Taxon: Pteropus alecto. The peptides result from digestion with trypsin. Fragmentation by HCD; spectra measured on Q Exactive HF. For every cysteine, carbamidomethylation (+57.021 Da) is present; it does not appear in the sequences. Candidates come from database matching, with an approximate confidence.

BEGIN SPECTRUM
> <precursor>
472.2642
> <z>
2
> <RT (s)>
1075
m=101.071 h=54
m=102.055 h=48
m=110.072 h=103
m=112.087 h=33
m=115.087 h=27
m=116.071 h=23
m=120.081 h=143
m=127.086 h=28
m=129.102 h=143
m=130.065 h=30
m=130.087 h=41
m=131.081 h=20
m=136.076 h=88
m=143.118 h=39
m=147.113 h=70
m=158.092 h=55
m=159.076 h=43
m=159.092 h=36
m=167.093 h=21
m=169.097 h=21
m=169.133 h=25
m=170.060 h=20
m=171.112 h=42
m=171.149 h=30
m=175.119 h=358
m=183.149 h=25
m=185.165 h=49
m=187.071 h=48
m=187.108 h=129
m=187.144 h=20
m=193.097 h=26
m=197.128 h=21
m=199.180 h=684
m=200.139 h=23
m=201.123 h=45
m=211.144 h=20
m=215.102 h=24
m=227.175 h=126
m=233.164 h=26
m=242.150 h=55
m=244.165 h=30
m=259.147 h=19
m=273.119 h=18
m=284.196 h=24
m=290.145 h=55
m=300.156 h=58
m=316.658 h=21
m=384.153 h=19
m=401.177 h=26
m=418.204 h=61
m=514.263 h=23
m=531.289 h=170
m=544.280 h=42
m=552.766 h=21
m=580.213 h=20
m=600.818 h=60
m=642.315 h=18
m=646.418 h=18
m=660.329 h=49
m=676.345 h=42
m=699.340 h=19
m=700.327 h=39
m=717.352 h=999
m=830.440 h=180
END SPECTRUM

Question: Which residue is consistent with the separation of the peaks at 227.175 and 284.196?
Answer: With a residue mass of 57.021, glycine (G) matches the gap of 57.021.

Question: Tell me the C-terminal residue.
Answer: Arginine [R].

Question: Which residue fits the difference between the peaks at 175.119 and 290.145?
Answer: Measured gap 115.026 versus residue mass 115.027: a match to aspartate (D).

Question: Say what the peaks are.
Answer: 175.119 y(1)+, 290.145 y(2)+, 418.204 y(3)+, 531.289 y(4)+, 660.329 y(5)+, 717.352 y(6)+, 830.440 y(7)+, 227.175 b(2)+, 284.196 b(3)+, 158.092 y(1)-NH3+, 273.119 y(2)-NH3+, 401.177 y(3)-NH3+, 514.263 y(4)-NH3+, 642.315 y(5)-H2O+, 699.340 y(6)-H2O+, 700.327 y(6)-NH3+, 199.180 a(2)+, 143.118 int LG-CO, 159.076 int GE-CO, 171.112 int LG, 187.071 int GE, 242.150 int LQ, 300.156 int LGE, 101.071 Imm-Q, 102.055 Imm-E, 112.087 Imm-R-NH3

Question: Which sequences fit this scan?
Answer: LLGELQDR (confident)

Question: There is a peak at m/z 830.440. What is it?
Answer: m/z 830.440 is y(7)+: the last 7 residues (LGELQDR), charge 1+.

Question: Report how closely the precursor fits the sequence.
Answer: The calculated m/z comes out at 472.2640, for an error of +0.4 ppm.

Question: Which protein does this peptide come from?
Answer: Nucleolar RNA helicase 2 (PAL_GLEAN10020553, L5KDF5), residues 249 to 256.